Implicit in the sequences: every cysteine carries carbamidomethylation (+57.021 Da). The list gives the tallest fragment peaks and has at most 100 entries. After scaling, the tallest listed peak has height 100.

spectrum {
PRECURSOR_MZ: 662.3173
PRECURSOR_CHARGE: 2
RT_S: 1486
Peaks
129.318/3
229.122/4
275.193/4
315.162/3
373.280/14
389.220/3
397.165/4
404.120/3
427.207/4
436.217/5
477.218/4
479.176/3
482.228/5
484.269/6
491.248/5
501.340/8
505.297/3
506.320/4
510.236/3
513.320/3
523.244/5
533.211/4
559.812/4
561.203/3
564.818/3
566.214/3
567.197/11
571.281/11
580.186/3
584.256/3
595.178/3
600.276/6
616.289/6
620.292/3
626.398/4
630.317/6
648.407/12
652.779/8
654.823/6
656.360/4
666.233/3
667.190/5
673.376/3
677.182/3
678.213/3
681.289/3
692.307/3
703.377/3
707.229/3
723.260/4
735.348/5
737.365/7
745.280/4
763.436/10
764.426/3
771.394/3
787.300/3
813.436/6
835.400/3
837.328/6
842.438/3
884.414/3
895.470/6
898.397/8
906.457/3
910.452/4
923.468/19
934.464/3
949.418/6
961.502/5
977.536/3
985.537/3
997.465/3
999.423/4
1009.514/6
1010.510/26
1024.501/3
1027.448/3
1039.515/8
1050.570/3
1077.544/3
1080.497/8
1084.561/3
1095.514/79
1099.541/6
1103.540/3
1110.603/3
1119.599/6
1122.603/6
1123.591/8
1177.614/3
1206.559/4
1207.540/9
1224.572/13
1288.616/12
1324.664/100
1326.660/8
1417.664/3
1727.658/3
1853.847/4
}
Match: VEGDCDFQLLK, 0.99
Formula: C57H90N14O20S
Error: +1.8 ppm
Backbone bonds with an ion: 7 of 10
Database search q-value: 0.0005
Protein match: Alpha-2-HS-glycoprotein (AHSG, P02765)
Taxon: Homo sapiens
Neutral mass: 1322.620 Da
Termini: one end was not made by the enzyme
Order not shown by the fragments: G3-D4, L9-K11
What each peak is: 229.122 [b2]; 373.280 [y3]; 389.220 [internal-FQL]; 501.340 [y4]; 561.203 [b5]; 648.407 [y5]; 763.436 [y6]; 906.457 [y7-NH3]; 923.468 [y7]; 1095.514 [y9]; 1206.559 [y10-H2O]; 1207.540 [y10-NH3]; 1224.572 [y10]

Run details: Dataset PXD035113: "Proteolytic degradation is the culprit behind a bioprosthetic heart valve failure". Source species: Homo sapiens. Peptides were produced with trypsin as the protease. Source instrument: maXis.